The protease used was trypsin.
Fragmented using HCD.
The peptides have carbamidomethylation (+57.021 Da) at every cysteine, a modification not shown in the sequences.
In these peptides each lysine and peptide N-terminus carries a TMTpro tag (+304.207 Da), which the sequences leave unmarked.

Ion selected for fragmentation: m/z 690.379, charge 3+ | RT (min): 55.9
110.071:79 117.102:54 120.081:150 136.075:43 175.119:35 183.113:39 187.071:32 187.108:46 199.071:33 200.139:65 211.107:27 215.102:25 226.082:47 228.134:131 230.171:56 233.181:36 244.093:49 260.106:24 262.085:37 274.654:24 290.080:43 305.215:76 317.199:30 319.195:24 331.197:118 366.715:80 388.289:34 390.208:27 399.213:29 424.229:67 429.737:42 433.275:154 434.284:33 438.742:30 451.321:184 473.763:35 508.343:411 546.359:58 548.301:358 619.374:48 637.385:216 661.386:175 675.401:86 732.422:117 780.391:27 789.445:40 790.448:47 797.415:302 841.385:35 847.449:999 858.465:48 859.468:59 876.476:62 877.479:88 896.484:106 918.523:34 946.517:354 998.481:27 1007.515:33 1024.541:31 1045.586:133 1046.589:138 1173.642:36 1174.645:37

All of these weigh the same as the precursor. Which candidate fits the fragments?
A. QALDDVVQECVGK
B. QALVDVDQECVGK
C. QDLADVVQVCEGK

Answer: C, QDLADVVQVCEGK. The b and y ions that match come to 10 for A, 7 for B and 16 for C.

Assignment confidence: 99%
Peak labels: 847.45 b5 | 508.34 y2 | 548.30 b2 | 946.52 b6 | 797.42 y4 | 637.39 y3 | 451.32 y1 | 661.39 b3 | 433.28 b1 | 1046.59 b7 iso1 | 1045.59 b7 | 228.13 VQ internal | 732.42 b4 | 896.48 y5 | 305.22 cleaved tag | 200.14 VQ-CO internal | 619.37 y3-H2O | 187.11 DV-CO internal | 290.08 CE internal | 1174.65 b8 iso1 | 262.09 CE-CO internal | 1173.64 b8 | 918.52 a6 | 1007.52 y6-NH3 | 187.07 AD internal | 1024.54 y6 | 399.21 y4(2+) | 780.39 y4-NH3 | 390.21 y4-H2O(2+) | 215.10 DV internal | 260.11 VC internal | 319.20 y3(2+)